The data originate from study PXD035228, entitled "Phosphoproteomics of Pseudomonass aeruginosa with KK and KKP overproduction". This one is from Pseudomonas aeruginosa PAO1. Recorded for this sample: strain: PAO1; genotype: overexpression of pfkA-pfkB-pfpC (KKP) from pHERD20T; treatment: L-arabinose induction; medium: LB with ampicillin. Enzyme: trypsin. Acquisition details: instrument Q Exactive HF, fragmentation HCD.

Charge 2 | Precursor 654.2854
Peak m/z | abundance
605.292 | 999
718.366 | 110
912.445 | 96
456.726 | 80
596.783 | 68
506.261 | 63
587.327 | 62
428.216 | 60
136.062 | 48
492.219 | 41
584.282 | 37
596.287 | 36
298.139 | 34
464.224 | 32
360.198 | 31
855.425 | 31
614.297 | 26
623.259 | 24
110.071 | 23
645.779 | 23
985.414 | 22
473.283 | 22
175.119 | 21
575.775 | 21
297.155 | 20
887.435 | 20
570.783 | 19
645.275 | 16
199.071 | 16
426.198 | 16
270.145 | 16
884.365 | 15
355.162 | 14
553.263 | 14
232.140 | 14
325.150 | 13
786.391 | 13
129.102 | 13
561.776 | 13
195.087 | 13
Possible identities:
1. S[Phospho]EVGHMNLGAGR 0.99
Calculated monoisotopic mass: 1306.5489 Da
Error: +5.6 ppm
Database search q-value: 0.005
From protein: 2,3-bisphosphoglycerate-independent phosphoglycerate mutase (gpmI, Q9HU53)
Location: 64-75
Organism: Pseudomonas aeruginosa
Precursor neutral mass: 1306.556 Da
Explained peaks: {"110.071": "immonium H", "175.119": "y(1)", "195.087": "int. GH", "199.071": "b(2)-H3PO4", "232.140": "y(2)", "298.139": "b(3)-H3PO4", "355.162": "b(4)-H3PO4", "360.198": "y(4)", "428.216": "y(8)²⁺", "456.726": "y(9)²⁺", "473.283": "y(5)", "492.219": "b(5)-H3PO4", "506.261": "y(10)²⁺", "561.776": "y(11)-H2O²⁺", "570.783": "y(11)²⁺", "587.327": "y(6)", "605.292": "prec-H3PO4²⁺", "623.259": "b(6)-H3PO4", "645.275": "prec-H2O²⁺", "645.779": "prec-H2O²⁺ iso1", "718.366": "y(7)", "855.425": "y(8)", "912.445": "y(9)"}